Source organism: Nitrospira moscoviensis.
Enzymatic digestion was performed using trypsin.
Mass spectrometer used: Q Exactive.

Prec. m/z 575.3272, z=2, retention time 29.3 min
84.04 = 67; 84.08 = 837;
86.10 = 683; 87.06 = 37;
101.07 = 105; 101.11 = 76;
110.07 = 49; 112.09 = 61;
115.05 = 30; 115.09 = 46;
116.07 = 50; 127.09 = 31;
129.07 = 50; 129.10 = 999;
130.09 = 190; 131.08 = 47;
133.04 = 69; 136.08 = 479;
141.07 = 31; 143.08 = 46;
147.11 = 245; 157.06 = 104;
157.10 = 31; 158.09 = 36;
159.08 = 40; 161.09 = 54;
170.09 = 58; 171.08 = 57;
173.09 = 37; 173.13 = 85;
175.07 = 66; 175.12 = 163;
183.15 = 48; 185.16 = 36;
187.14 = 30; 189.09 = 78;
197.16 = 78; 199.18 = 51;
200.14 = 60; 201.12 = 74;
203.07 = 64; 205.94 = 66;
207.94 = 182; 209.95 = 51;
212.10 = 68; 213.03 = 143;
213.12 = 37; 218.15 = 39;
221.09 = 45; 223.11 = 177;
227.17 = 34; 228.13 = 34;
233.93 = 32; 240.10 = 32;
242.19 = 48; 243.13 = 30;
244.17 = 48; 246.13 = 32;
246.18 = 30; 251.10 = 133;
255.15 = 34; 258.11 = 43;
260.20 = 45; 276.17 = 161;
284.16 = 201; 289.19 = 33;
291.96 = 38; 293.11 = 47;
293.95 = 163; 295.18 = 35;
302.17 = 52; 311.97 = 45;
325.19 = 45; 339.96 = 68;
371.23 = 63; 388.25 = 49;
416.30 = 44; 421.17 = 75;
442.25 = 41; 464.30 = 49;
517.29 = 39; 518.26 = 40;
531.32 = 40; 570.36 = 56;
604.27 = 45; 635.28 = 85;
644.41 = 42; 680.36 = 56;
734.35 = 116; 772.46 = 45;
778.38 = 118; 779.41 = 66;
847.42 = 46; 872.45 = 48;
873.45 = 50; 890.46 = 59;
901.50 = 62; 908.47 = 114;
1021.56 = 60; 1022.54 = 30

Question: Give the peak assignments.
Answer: 147.11 -> y1, 260.20 -> y2, 388.25 -> y3, 517.29 -> y4, 680.36 -> y5, 908.47 -> y7, 1021.56 -> y8, 242.19 -> b2, 371.23 -> b3, 890.46 -> b7, 129.10 -> y1-H2O, 130.09 -> y1-NH3, 872.45 -> b7-H2O, 101.11 -> a1, 421.17 -> int. YEQ, 84.04 -> imm. E-H2O, 84.08 -> imm. K-NH3, 86.10 -> imm. L/I, 101.07 -> imm. Q, 136.08 -> imm. Y, 873.45 -> b7-H2O 13C

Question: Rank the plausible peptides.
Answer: {"KLEVYEQIK": "99%"}

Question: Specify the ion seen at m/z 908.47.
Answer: The ion observed at m/z 908.47 is y7. It represents the last 7 residues (EVYEQIK), charge 1+.

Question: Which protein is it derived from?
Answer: Protein translocase subunit SecA (secA, A0A0K2G7Q5), residues 539 to 547.